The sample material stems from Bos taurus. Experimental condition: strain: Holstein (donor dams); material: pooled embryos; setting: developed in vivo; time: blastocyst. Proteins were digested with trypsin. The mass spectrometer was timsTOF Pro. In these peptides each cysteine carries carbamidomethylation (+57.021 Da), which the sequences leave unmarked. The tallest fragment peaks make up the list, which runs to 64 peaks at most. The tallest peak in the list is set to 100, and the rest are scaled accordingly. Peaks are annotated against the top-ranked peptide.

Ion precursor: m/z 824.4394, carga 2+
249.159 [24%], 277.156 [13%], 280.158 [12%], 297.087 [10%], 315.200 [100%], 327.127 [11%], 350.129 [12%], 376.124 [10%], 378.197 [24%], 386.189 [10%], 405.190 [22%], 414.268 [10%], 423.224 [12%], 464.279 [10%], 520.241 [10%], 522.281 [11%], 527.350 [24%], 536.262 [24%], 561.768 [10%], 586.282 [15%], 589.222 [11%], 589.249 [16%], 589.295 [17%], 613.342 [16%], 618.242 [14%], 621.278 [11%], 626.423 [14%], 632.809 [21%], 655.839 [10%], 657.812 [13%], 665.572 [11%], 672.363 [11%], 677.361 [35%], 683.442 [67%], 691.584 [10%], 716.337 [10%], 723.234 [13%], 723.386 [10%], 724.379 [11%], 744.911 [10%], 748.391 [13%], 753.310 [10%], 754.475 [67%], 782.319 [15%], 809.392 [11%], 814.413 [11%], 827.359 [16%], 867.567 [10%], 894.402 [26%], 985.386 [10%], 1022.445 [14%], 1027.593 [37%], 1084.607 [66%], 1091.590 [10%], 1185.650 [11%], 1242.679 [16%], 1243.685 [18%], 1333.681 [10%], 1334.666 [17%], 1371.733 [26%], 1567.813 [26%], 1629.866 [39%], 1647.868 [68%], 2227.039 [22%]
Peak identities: {"y(3)": 315.20, "y(4)": 414.27, "y(5)": 527.35, "y(6)": 626.42, "y(7)": 683.44, "y(8)": 754.48, "y(9)": 867.57, "y(10)": 1027.59, "y(11)": 1084.61, "y(12)": 1185.65, "y(13)": 1242.68, "y(14)": 1371.73, "b(2)": 277.16, "b(6)": 621.28, "b(8)": 894.40, "b(10)": 1022.45, "b(13)": 1333.68, "y(13)-NH3^2+": 613.34, "y(14)-H2O^2+": 677.36, "a(2)": 249.16, "a(3)": 378.20, "precursor": 1647.87, "int(GTGC)": 376.12, "y(13) isotope": 1243.69}
Top candidate: YLEGTGCIAGVLVPAK
Assignment confidence: 99%
Modified residues: only the fixed ones | Calculated monoisotopic mass: 1646.8702 Da | Precursor mass error: -3.6 ppm | Cleavages seen: 12 of 15 | Residues the ladder does not order: Y1-L2, P14-K16